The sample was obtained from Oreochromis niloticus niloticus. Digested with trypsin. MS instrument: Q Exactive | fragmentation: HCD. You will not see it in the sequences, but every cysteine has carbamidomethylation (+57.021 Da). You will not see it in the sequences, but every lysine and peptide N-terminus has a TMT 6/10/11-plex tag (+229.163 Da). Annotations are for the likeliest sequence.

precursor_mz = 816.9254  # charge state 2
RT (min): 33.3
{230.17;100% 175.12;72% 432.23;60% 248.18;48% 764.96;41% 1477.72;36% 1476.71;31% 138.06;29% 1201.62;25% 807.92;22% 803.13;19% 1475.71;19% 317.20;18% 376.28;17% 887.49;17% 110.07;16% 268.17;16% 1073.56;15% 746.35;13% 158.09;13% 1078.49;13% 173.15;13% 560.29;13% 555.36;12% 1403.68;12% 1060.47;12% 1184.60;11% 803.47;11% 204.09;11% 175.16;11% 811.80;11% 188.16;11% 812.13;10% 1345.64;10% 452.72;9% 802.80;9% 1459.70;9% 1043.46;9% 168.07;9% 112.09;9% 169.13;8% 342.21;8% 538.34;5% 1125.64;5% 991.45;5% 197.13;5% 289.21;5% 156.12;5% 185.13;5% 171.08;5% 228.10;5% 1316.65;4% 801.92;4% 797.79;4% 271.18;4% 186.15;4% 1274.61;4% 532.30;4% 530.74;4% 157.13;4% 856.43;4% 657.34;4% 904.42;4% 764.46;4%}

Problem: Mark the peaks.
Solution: 175.12 (y(1) +R) | 555.36 (y(5)) | 887.49 (y(9)) | 1073.56 (y(11) +GE) | 1201.62 (y(12) +Q) | 1316.65 (y(13) +D) | 317.20 (b(1) +S) | 432.23 (b(2) +D) | 560.29 (b(3) +Q) | 746.35 (b(5) +GE) | 904.42 (b(7) +GT) | 991.45 (b(8) +S) | 1078.49 (b(9) +S) | 1274.61 (b(11) +PV) | 1345.64 (b(12) +A) | 158.09 (y(1)-NH3) | 271.18 (y(2)-NH3) | 342.21 (y(3)-NH3) | 538.34 (y(5)-NH3) | 1184.60 (y(12)-NH3) | 1060.47 (b(9)-H2O) | 289.21 (a(1)) | 532.30 (a(3)) | 807.92 (prec-H2O++) | 268.17 (int PVA) | 112.09 (R-NH3 immonium) | 230.17 (intact tag)

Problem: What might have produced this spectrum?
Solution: SDQGEGTSSPVALR (confidence 0.99)